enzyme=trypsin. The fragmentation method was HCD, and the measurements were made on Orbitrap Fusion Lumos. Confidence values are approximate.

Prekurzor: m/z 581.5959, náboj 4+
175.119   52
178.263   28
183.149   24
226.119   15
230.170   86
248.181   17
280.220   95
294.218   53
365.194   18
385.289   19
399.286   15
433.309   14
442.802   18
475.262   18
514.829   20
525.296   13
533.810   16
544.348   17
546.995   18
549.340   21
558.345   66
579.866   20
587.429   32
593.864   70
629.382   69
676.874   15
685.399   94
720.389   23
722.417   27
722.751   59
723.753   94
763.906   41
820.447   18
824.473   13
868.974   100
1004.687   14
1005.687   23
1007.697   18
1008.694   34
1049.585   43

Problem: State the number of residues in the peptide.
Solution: It has 18 residues.

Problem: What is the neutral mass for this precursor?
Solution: 2322.354 Da, the result of (m/z minus 1.00728) times 4.

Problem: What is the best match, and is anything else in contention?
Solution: [+229.1629]-K[+229.1629]PLSSGSAAPQRPIATQR - 99%

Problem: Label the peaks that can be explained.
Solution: y17++ at 868.974, y6+ at 685.399, cleaved tag at 230.170, b8++ at 593.864, b9++ at 629.382, b7++ at 558.345, b1++ at 294.218, y1+ at 175.119, y9-NH3+ at 1049.585, y15++ at 763.906, b1+ at 587.429, y14++ at 720.389, b7-H2O++ at 549.340, b6++ at 514.829, y4+ at 475.262, y16++ at 820.447, b4++ at 442.802, b12+++ at 546.995, y9++ at 533.810, int(PQ) at 226.119, y13++ at 676.874, b3++ at 399.286, y9-NH3++ at 525.296, y7-NH3+ at 824.473

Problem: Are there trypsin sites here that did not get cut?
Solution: The peptide contains none.

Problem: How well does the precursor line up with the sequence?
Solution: Taking 581.5957 as the calculated m/z, the error equals +0.3 ppm.

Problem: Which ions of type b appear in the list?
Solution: b1, b3, b4, b6, b7, b8, b9 and b12.